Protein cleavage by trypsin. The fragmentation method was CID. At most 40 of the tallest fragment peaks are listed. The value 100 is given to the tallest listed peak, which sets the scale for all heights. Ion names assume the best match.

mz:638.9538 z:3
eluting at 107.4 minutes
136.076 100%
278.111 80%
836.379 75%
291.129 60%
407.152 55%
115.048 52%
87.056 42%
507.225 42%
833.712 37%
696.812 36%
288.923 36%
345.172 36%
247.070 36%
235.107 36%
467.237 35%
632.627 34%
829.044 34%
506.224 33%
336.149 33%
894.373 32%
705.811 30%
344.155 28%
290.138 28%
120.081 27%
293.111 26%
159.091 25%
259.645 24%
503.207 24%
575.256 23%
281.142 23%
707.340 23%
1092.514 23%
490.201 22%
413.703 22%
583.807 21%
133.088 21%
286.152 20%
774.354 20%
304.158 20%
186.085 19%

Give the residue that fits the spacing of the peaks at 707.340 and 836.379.
A difference of 129.039 is observed; it matches glutamate (E), residue mass 129.043.

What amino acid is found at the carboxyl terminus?
It is arginine (R).

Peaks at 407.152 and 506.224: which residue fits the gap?
Measured gap 99.072 versus residue mass 99.068: a match to valine (V).

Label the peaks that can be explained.
136.076  imm. Y
278.111  b2
836.379  y6
407.152  b3
115.048  b1
87.056  a1
345.172  y5-H2O(2+)
506.224  b4
120.081  imm. F
293.111  YE internal
159.091  imm. W
281.142  y4-H2O(2+)
707.340  y5
286.152  y2-H2O
304.158  y2
186.085  NA internal

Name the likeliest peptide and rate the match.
{"[Carbamyl]-AYEVWMNAAEQQFER": "90%"}

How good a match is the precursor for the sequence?
m/z calculated: 638.9528. Resulting error: +1.5 ppm.